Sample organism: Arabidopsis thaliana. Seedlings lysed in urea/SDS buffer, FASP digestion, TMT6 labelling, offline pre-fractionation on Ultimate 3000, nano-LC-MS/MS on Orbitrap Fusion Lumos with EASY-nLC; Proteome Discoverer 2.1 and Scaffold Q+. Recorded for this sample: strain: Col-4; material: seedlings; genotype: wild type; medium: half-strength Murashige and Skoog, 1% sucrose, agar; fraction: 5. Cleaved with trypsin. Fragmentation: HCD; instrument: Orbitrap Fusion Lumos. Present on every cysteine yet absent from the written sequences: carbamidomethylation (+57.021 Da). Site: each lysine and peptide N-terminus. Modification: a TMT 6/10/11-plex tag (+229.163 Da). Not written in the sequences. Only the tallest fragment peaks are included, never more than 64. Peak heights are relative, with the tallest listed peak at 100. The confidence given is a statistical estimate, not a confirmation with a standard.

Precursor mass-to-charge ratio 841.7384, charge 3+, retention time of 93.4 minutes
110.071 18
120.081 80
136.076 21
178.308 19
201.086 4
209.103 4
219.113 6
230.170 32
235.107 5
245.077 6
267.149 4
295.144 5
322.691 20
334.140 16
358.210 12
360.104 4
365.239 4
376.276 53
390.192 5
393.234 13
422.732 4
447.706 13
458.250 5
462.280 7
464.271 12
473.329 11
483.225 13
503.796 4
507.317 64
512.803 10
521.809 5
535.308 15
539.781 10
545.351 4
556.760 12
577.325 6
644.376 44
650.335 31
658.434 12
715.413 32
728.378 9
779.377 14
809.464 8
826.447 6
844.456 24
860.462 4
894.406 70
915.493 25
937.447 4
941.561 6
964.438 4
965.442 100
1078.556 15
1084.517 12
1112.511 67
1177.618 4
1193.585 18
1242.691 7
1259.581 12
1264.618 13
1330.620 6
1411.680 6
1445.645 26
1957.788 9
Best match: YAADEDAFFADYAEAHMK
Certainty: 0.99
PTMs: only the fixed ones | Calculated monoisotopic mass: 2522.1830 Da | Neutral mass: 2522.193 Da | Order not shown by the fragments: none
Ion assignments:
376.276  y1
507.317  y2
644.376  y3
322.691  y3(2+)
715.413  y4
358.210  y4(2+)
844.456  y5
422.732  y5(2+)
915.493  y6
458.250  y6(2+)
1078.556  y7
539.781  y7(2+)
1193.585  y8
1264.618  y9
1411.680  y10
393.234  b1
464.271  b2
535.308  b3
650.335  b4
779.377  b5
894.406  b6
965.442  b7
1112.511  b8
1259.581  b9
1330.620  b10
1445.645  b11
826.447  y5-H2O
365.239  a1
937.447  a7
1084.517  a8
201.086  int AE
209.103  int AH
219.113  int AF
235.107  int YA
245.077  int DE
267.149  int FF-CO
295.144  int FF
334.140  int DAF
360.104  int DED
110.071  immonium H
120.081  immonium F
136.076  immonium Y
230.170  tag ion